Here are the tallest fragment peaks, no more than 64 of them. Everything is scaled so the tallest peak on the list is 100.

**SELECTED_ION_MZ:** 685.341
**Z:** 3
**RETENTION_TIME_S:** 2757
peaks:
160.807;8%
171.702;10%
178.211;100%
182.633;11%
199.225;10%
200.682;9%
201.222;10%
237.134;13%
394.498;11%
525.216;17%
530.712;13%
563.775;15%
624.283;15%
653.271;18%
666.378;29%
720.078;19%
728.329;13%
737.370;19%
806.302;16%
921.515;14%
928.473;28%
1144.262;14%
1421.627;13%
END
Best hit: SYHHVLFNQDFTSFALK [90%]
PTMs: none
Chemical formula: C97H136N24O26
Theoretical neutral mass: 2053.0058 Da
Cleavages seen: 5 of 16
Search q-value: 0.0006
Protein match: Extracellular solute-binding protein, family protein 5, putative (MSMEG_0643, A0QQ65)
Stretches of unproven order: S1-H4, F7-Q9, D10-F11, T12-K17
What each peak is: 666.378 is y_6+, 928.473 is y_8+, 737.370 is b_6+, 525.216 is b_4+, 563.775 is b_9++, 624.283 is b_5+

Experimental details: Derived from Mycolicibacterium smegmatis. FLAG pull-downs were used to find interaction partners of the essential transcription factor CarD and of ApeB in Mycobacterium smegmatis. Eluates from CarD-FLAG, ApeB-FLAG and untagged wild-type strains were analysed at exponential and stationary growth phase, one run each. Recorded for this sample: material: cells; genotype: CarD-FLAG; treatment: anhydrotetracycline induction; dose: 1 ng/mL anhydrotetracycline; time: exponential phase (6 h); medium: Middlebrook 7H9 with 0.2% glycerol and 0.05% Tween 80; extract: anti-FLAG immunoprecipitation eluate. The proteins were cleaved with trypsin. The spectra come from Orbitrap Fusion Lumos, and fragmentation was by HCD.